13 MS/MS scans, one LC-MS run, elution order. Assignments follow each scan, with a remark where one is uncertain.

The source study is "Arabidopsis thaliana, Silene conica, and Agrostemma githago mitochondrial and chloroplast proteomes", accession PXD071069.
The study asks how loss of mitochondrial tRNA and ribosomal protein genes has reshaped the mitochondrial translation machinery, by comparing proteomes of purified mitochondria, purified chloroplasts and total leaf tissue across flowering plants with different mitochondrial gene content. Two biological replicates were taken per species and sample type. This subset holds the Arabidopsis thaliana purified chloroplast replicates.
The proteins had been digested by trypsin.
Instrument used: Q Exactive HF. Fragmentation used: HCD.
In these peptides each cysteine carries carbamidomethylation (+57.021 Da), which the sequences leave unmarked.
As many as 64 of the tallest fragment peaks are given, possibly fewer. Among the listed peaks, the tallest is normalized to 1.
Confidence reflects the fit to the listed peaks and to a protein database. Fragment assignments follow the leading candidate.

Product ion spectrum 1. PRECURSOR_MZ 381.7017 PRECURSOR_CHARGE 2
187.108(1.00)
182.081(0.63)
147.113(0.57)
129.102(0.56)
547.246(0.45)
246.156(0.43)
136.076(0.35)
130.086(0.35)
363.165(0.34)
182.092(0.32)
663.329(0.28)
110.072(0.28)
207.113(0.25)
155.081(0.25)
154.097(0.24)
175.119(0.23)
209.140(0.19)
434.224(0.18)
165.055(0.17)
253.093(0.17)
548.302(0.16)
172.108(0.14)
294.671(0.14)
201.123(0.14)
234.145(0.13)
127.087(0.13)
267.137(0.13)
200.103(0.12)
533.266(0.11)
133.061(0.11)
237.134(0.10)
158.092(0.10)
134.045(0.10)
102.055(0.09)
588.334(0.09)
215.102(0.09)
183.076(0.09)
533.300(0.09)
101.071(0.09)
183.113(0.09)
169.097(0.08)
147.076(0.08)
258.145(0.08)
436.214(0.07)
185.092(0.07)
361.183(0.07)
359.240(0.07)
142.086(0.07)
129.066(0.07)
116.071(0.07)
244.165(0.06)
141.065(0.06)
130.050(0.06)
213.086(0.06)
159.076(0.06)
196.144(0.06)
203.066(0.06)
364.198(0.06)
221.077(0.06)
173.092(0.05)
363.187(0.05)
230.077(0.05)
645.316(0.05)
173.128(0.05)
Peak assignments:
y1-18 129.102
y1-17 130.086
y1 147.113
a2 187.108
b2 215.102
TGV internal 258.145
y6 548.302
y7-18 645.316
y7 663.329
Leading candidate: VDGSTGVK
Reliability: 0.90
Molecular formula: C31H55N9O13 | Monoisotopic mass: 761.3919 Da | Precursor neutral mass: 761.389 Da

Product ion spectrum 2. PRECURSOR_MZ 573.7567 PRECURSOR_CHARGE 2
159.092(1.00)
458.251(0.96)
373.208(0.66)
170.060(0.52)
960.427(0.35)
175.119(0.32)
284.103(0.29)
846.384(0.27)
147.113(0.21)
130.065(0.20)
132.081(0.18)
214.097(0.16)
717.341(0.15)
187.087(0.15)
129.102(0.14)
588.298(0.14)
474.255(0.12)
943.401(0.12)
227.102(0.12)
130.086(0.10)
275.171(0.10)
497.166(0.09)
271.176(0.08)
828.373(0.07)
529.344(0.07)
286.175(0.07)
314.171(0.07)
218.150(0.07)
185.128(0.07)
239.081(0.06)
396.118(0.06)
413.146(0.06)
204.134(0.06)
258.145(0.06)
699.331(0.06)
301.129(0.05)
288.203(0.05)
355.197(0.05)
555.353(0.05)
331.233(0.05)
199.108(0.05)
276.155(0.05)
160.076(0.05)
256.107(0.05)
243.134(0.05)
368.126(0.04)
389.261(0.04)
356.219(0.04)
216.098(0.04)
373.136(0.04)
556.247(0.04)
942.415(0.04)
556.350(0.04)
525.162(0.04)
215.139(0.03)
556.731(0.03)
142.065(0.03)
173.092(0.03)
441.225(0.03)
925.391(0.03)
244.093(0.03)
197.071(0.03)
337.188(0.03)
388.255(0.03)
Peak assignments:
y1-18 129.102
y1-17 130.086
y1 147.113
Imm-W 159.092
TP internal 199.108
NT internal 216.098
PE internal 227.102
NE internal 244.093
y2-18 258.145
y2 276.155
b2-17 284.103
b2 301.129
y3-18 355.197
NEE internal 373.136
y3 373.208
b3-17 413.146
y4 474.255
y5 588.298
y6-18 699.331
y6 717.341
y7-18 828.373
y7 846.384
y8-18 942.415
y8-17 943.401
y8 960.427
Leading candidate: WNEENTPEK
Reliability: 0.99
Molecular formula: C49H71N13O19 | Monoisotopic mass: 1145.4989 Da | Precursor neutral mass: 1145.499 Da

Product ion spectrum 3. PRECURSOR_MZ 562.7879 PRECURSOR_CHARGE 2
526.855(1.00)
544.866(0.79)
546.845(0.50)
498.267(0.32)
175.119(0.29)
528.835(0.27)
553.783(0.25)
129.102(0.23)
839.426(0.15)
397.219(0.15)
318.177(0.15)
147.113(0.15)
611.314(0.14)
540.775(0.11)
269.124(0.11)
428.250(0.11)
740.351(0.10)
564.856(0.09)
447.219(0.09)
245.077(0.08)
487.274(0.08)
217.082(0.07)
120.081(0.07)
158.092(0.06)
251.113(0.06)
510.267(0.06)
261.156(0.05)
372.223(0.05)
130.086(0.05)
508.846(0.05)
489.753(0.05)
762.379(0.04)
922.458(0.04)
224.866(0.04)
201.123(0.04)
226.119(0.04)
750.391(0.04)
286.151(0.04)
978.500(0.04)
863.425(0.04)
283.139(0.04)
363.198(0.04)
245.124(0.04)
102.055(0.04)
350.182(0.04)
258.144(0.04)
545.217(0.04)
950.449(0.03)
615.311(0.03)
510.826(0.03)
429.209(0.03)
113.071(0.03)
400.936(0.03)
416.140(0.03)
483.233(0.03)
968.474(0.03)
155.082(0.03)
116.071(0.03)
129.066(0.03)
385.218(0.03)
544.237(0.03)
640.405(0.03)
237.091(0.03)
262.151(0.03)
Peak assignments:
a1 102.055
Imm-F 120.081
y1-17 158.092
y1 175.119
y2-17 245.124
y2 262.151
b2-17 269.124
b2 286.151
y3 363.198
b3 385.218
y8-17(2+) 489.753
y8(2+) 498.267
y4 510.267
parent-18(2+) 553.783
y5 611.314
b5 615.311
y6 740.351
b6 762.379
y7 839.426
b7 863.425
a8 922.458
b8 950.449
y8-17 978.500
Leading candidate: ERVETFTSR
Reliability: 0.99
Molecular formula: C47H77N15O17 | Monoisotopic mass: 1123.5622 Da | Precursor neutral mass: 1123.561 Da

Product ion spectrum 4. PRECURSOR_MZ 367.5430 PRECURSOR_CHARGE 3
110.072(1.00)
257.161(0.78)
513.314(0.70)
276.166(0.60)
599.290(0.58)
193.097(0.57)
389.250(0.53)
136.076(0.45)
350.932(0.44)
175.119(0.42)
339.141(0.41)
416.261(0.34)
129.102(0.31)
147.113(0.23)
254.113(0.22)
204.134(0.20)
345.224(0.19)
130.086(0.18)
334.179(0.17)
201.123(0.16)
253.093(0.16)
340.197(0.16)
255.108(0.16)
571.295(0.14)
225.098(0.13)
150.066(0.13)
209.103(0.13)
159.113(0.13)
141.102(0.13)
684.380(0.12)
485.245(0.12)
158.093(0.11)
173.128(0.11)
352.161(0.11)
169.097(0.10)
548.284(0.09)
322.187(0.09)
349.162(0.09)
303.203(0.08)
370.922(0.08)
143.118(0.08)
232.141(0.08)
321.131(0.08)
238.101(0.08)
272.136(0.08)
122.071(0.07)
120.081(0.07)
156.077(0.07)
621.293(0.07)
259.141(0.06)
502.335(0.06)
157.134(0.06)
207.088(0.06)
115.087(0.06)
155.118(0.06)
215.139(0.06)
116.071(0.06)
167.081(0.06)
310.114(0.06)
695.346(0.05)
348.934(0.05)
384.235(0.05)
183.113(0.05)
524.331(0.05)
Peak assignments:
y1-17 158.093
y1 175.119
b2-17 255.108
y2-17 259.141
b2 272.136
y2 276.166
y3 389.250
b5 485.245
y4 502.335
a6 571.295
b6 599.290
b7-17 695.346
Leading candidate: DRVGGNIITR
Reliability: 0.99
Molecular formula: C45H81N17O15 | Monoisotopic mass: 1099.6098 Da | Precursor neutral mass: 1099.607 Da

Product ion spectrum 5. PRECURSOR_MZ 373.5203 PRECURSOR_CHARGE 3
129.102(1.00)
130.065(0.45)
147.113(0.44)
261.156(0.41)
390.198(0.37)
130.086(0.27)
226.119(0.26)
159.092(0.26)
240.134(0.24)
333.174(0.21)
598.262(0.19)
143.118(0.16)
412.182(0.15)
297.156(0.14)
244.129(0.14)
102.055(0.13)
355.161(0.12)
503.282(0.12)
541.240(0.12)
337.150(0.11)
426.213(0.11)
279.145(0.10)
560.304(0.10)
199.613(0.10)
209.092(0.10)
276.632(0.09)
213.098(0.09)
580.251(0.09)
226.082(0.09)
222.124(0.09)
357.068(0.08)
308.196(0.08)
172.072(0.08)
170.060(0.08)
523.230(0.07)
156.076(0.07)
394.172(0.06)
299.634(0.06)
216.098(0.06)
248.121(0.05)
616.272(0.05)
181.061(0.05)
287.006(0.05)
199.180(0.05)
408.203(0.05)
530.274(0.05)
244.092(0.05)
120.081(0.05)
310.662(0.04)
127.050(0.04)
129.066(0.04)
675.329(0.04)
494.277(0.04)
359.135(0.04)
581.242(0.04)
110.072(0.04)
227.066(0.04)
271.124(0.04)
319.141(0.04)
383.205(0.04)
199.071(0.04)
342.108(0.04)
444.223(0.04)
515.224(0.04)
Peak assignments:
a1 102.055
y1-18 129.102
y1-17 130.086
y1 147.113
Imm-W 159.092
b2-18 240.134
y2-17 244.129
y2 261.156
b4-18(2+) 271.124
b5-18(2+) 299.634
WDG internal 359.135
y3 390.198
b3-18 426.213
b3 444.223
y4 503.282
b4-18 541.240
y5 560.304
b5-18 598.262
b5 616.272
y6 675.329
Leading candidate: EKWDGLENK
Reliability: 0.99
Molecular formula: C49H75N13O17 | Monoisotopic mass: 1117.5404 Da | Precursor neutral mass: 1117.539 Da

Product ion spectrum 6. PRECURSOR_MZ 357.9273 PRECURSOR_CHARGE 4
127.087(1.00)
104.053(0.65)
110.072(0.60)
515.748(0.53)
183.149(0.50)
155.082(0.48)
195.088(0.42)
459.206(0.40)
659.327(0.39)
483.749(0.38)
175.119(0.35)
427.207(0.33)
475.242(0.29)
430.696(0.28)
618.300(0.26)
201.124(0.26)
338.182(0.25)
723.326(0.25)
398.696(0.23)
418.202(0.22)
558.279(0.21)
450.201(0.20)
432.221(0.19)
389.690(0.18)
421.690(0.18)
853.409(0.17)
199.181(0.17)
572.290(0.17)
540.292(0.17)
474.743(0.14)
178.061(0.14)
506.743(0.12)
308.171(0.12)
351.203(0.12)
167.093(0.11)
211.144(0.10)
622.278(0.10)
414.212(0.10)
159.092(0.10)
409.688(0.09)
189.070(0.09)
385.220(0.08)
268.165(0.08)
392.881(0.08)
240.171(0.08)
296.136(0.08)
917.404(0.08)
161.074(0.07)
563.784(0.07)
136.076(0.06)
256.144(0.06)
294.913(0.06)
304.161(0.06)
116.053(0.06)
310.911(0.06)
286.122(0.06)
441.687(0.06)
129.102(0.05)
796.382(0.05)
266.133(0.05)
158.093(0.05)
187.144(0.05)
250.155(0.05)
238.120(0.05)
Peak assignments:
Imm-M 104.053
Imm-H 110.072
Imm-Y 136.076
y1-17 158.093
a2 161.074
y1 175.119
b2 189.070
GPI internal 268.165
b3 286.122
GHT internal 296.136
LGH internal 308.171
y10(4+) 310.911
y2 338.182
y6-64(2+) 398.696
y10(3+) 414.212
y6-18(2+) 421.690
y7-64(2+) 427.207
y6(2+) 430.696
y7-18(2+) 450.201
y7(2+) 459.206
y3 475.242
y8-64(2+) 483.749
y8-18(2+) 506.743
y8(2+) 515.748
y9-64(2+) 540.292
y4-64 558.279
y9(2+) 572.290
y4 622.278
y5-64 659.327
y5 723.326
y6-64 796.382
y7-64 853.409
y7 917.404
Leading candidate: MGPILGHTM[Oxidation]HYR
Reliability: 0.99
Molecular formula: C62H97N19O16S2 | Monoisotopic mass: 1427.6802 Da | Precursor neutral mass: 1427.680 Da

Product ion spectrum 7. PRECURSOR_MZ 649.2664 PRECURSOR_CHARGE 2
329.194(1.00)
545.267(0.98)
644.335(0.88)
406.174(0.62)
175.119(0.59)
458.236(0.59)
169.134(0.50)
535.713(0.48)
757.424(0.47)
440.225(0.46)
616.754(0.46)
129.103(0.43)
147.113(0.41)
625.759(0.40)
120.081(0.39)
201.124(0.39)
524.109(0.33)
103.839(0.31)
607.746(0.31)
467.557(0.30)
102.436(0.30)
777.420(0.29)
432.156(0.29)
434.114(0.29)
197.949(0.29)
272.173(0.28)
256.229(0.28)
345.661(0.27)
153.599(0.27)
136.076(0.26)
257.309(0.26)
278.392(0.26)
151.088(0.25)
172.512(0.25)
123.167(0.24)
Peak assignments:
y1 175.119
y2 272.173
y3 329.194
y4-18 440.225
y4 458.236
y5 545.267
Leading candidate: MMGTM[Oxidation]QGSEGPR
Reliability: 0.45
Lower-ranked matches: M[Oxidation]MGTMQGSEGPR (0.40)
The peaks do not settle the modification site.
Precursor neutral mass: 1296.518 Da

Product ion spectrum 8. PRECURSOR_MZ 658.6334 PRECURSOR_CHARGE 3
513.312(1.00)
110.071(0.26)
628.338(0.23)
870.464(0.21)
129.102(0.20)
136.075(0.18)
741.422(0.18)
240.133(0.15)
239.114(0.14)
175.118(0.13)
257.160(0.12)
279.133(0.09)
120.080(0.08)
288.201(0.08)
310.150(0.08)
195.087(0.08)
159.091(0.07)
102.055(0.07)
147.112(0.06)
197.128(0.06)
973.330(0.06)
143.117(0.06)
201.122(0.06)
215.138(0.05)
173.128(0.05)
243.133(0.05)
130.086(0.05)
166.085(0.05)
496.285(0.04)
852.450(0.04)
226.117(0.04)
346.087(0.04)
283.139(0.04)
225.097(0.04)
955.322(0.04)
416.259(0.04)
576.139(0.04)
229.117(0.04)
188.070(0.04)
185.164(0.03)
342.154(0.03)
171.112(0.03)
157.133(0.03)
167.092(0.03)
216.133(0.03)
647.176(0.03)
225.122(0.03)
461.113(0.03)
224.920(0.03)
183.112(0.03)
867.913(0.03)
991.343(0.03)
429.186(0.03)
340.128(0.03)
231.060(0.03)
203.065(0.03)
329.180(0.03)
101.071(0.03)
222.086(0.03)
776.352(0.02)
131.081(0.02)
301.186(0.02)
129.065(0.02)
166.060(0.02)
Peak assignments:
Imm-Q 101.071
Imm-E 102.055
SL-28 internal 173.128
y1 175.118
SL-18 internal 183.112
SL internal 201.122
DS internal 203.065
LE-28 internal 215.138
LE-18 internal 225.122
PQ internal 226.117
ID internal 229.117
DD internal 231.060
b3-18 240.133
LE internal 243.133
y4(2+) 257.160
y2 288.201
a4 301.186
b4 329.180
DDD internal 346.087
y3 416.259
DDDD internal 461.113
y4-17 496.285
y4 513.312
y5 628.338
y6 741.422
y7-18 852.450
y7 870.464
b10-18 973.330
b10 991.343
Leading candidate: GSLADDDDDSLEIDPQLR
Reliability: 0.99
Molecular formula: C80H128N22O36 | Monoisotopic mass: 1972.8862 Da | Precursor neutral mass: 1972.878 Da

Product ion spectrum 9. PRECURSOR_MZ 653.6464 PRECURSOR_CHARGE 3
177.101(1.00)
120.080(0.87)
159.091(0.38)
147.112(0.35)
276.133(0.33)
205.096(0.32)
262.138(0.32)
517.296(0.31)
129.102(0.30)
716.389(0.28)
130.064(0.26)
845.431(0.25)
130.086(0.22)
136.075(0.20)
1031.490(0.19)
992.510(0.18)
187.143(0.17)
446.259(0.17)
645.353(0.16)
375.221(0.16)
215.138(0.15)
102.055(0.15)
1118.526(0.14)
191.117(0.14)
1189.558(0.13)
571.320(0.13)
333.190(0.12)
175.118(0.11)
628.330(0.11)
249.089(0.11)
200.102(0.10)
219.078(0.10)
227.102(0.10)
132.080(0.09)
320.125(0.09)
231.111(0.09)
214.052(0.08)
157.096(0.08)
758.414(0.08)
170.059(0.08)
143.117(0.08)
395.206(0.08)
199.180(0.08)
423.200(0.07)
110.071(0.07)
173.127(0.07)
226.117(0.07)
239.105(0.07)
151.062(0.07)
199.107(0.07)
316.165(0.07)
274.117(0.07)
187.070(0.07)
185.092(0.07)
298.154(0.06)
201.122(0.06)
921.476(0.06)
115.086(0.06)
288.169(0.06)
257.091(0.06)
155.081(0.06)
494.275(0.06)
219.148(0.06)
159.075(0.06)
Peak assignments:
Imm-E 102.055
Imm-F 120.080
y1-18 129.102
y1-17 130.086
y1 147.112
AS internal 159.075
VT-28 internal 173.127
a2 177.101
GE internal 187.070
AQ internal 200.102
VT internal 201.122
b2 205.096
M[Oxidation]A internal 219.078
TM[Oxidation] internal 249.089
y2 262.138
b3 276.133
TM[Oxidation]A internal 320.125
y3 375.221
a4 395.206
b4 423.200
y4 446.259
y5 517.296
y6-17 628.330
y6 645.353
y7 716.389
y8 845.431
y10 1031.490
y11 1118.526
y12 1189.558
Leading candidate: GFAFVTM[Oxidation]ASGEEAQAAIDK
Reliability: 0.99
Molecular formula: C85H131N21O30S | Monoisotopic mass: 1957.9091 Da | Precursor neutral mass: 1957.917 Da

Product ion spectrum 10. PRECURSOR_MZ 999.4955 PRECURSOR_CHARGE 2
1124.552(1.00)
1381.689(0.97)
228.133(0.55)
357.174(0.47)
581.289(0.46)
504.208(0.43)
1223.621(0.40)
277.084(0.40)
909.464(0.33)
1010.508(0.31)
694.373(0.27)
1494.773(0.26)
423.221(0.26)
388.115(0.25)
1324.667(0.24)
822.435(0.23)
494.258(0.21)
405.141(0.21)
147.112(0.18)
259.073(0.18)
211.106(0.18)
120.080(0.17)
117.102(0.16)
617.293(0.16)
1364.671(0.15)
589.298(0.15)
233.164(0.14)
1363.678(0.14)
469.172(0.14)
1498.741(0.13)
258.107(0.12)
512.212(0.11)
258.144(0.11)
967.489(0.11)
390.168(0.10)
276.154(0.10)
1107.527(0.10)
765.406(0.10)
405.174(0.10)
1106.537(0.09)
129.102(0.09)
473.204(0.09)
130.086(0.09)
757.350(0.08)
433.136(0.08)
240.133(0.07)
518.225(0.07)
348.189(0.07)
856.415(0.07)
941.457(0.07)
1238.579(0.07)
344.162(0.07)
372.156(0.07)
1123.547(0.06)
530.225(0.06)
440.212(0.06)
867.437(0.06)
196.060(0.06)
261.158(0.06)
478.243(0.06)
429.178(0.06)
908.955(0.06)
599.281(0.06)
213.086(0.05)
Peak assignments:
Imm-F 120.080
y1-18 129.102
y1-17 130.086
y1 147.112
b2-17 211.106
b2 228.133
QE internal 258.107
y2-18 258.144
EM[Oxidation]-18 internal 259.073
y2 276.154
EM[Oxidation] internal 277.084
b3 357.174
EM[Oxidation]I-18 internal 372.156
EM[Oxidation]I internal 390.168
QEM[Oxidation] internal 405.141
y3 423.221
b4-64 440.212
y4 494.258
b4 504.208
QEM[Oxidation]I internal 518.225
y5 581.289
a5 589.298
b5-18 599.281
b5 617.293
y6 694.373
b7-18 757.350
y7 765.406
y8 822.435
b8-18 856.415
y9 909.464
parent-64(2+) 967.489
y10 1010.508
y11-18 1106.537
y11-17 1107.527
y11 1124.552
y12 1223.621
y13 1324.667
y14-18 1363.678
y14-17 1364.671
y14 1381.689
y15 1494.773
Leading candidate: VQEM[Oxidation]IGTVNTSGALSAFEK
Reliability: 0.99
Molecular formula: C85H140N22O31S | Monoisotopic mass: 1996.9776 Da | Precursor neutral mass: 1996.976 Da

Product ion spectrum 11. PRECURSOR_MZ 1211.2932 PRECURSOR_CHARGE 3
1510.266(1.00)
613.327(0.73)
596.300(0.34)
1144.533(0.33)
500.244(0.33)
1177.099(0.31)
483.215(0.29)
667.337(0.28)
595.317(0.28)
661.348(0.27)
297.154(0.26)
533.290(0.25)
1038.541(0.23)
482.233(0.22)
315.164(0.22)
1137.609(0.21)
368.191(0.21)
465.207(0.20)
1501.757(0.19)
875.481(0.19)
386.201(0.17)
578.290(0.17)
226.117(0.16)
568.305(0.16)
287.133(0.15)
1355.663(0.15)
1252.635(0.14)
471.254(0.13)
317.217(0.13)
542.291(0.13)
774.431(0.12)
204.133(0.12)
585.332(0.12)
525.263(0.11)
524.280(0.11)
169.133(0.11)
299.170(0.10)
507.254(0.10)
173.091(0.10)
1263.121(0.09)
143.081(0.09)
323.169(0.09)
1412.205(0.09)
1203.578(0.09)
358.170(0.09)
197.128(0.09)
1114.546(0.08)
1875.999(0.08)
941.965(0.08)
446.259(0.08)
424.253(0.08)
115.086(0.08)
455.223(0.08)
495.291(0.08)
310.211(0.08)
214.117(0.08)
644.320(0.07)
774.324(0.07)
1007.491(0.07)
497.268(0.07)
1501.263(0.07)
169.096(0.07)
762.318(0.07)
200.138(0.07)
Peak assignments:
a2 115.086
b2 143.081
PV-28 internal 169.133
AT internal 173.091
PV internal 197.128
y2 204.133
b3 214.117
TAN internal 287.133
b4-18 297.154
ANI internal 299.170
IPV internal 310.211
b4 315.164
y3 317.217
ATAN internal 358.170
b5-18 368.191
b5 386.201
NIPV internal 424.253
y4 446.259
EHPT internal 465.207
b6-18 482.233
b6-17 483.215
PVINA internal 495.291
b6 500.244
y5 533.290
a7 585.332
b7-18 595.317
b7-17 596.300
b7 613.327
y6-17 644.320
y6 661.348
y7 774.431
y8 875.481
y9 1038.541
y10 1137.609
y22(2+) 1177.099
y11 1252.635
y24(2+) 1263.121
y26(2+) 1355.663
y27(2+) 1412.205
y29-18(2+) 1501.263
y29-17(2+) 1501.757
y29(2+) 1510.266
y17 1875.999
Leading candidate: AAATANIPVINAGDGPGEHPTQALLDVYTIQSEIGK
Reliability: 0.99
Molecular formula: C159H255N43O54 | Monoisotopic mass: 3630.8530 Da | Precursor neutral mass: 3630.858 Da

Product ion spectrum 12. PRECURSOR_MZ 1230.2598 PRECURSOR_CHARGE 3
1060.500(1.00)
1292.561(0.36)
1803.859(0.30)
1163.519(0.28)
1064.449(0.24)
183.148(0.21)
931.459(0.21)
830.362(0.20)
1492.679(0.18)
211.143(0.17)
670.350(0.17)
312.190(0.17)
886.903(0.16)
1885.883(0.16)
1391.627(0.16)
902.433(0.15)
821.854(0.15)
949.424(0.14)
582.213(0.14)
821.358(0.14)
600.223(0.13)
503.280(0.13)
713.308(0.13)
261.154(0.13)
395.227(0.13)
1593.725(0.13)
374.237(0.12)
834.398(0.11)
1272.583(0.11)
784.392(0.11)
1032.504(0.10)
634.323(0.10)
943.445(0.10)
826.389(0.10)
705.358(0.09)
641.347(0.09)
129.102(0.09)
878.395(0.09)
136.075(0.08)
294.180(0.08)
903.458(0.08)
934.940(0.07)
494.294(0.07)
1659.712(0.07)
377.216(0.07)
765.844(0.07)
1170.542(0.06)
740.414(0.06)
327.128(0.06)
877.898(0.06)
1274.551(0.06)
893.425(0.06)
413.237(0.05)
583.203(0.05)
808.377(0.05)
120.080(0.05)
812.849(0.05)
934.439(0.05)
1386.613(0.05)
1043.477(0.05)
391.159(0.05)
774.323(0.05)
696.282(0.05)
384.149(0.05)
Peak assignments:
Imm-F 120.080
y1-18 129.102
LP-28 internal 183.148
LP internal 211.143
y2 261.154
PLT-18 internal 294.180
PLT internal 312.190
PDN internal 327.128
y3 374.237
PDNG internal 384.149
NFE internal 391.159
PLTT internal 413.237
y4 503.280
PDNGSE internal 600.223
y5 634.323
PLTTVE internal 641.347
b6 670.350
y6 705.358
b14(2+) 765.844
b7 784.392
b15-18(2+) 821.358
b15-17(2+) 821.854
b15(2+) 830.362
y7 834.398
b16-18(2+) 877.898
b16-17(2+) 878.395
b16(2+) 886.903
y16-18(2+) 893.425
y16(2+) 902.433
a8 903.458
b8 931.459
b17-18(2+) 934.439
b17-17(2+) 934.940
b17(2+) 943.445
y8 949.424
a9 1032.504
b9-17 1043.477
b9 1060.500
y9 1064.449
y10 1163.519
b11 1272.583
y11-18 1274.551
y11 1292.561
b12 1386.613
y12 1391.627
y13 1492.679
y14 1593.725
b15 1659.712
y16 1803.859
b17 1885.883
Leading candidate: LRDEGVNFEPDNGSELLPLTTVEVDDEAMELNK
Reliability: 0.99
Molecular formula: C157H250N40O60S | Monoisotopic mass: 3687.7462 Da | Precursor neutral mass: 3687.758 Da

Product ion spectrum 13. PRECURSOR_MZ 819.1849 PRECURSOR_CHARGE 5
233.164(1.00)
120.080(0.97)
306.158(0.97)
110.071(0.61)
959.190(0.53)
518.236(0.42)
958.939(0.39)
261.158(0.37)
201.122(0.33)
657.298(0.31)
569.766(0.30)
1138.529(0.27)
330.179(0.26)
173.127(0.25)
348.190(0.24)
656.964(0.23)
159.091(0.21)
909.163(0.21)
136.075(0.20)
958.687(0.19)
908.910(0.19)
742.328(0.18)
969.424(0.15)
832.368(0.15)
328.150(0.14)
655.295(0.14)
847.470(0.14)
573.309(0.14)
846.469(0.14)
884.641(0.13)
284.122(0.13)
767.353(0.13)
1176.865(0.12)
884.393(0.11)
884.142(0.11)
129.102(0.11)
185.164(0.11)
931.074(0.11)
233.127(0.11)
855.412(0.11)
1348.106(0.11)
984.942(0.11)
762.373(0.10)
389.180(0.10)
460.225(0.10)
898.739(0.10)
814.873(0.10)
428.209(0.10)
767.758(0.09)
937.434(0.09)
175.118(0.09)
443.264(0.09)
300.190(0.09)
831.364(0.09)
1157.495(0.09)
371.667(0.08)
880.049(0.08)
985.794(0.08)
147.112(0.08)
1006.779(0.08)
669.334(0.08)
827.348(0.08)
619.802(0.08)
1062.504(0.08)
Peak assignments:
Imm-H 110.071
Imm-F 120.080
Imm-Y 136.075
Imm-W 159.091
LS-28 internal 173.127
y1 175.118
LS internal 201.122
a2 233.164
b2 261.158
PAD internal 284.122
SIV internal 300.190
y2 306.158
y5(2+) 328.150
b3-18 330.179
b3 348.190
y6(2+) 371.667
y7(2+) 428.209
b4-18 443.264
y4 518.236
y10(2+) 569.766
y5 655.295
y17(3+) 656.964
y17(3+) isotope 657.298
y6 742.328
y15-18(2+) 832.368
y7 855.412
y24(3+) 931.074
y17(2+) 984.942
y26(3+) 1006.779
b18(2+) 1062.504
y10 1138.529
y20(2+) 1157.495
b23-17(2+) 1348.106
Leading candidate: FLSIVYDHVINPGHWTEDMRDDALEPADLSHPDMR
Reliability: 0.90
Molecular formula: C180H267N49O57S2 | Monoisotopic mass: 4090.8942 Da | Precursor neutral mass: 4090.888 Da